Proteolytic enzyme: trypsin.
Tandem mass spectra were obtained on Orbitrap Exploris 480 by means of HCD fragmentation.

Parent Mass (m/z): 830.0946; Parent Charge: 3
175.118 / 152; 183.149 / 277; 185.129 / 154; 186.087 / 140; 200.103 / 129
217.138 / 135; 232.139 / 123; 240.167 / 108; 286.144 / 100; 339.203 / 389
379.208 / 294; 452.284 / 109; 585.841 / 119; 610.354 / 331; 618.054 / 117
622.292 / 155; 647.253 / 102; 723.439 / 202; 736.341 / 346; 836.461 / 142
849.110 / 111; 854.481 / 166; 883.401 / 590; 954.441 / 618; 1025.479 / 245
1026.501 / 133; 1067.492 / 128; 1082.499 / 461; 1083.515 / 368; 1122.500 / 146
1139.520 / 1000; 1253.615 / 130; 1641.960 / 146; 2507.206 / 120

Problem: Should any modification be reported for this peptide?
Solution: None to report.

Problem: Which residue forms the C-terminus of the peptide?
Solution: R, arginine.

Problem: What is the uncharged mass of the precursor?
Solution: It comes to 2487.262 Da, via (m/z − 1.00728) × 3.

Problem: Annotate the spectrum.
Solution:
m/z 175.118: y1
m/z 185.129: b2
m/z 186.087: int GGA
m/z 200.103: int GAA
m/z 232.139: y2
m/z 339.203: int PLQ
m/z 379.208: y3
m/z 452.284: int PLQI
m/z 610.354: b6
m/z 622.292: y5
m/z 723.439: b7
m/z 736.341: y6
m/z 836.461: b8-18
m/z 854.481: b8
m/z 883.401: y7
m/z 954.441: y8
m/z 1025.479: y9
m/z 1082.499: y10
m/z 1122.500: y11-17
m/z 1139.520: y11

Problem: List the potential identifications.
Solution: IASPLQIMIDGPLGGAAFNNEFGR
Reliability: 0.99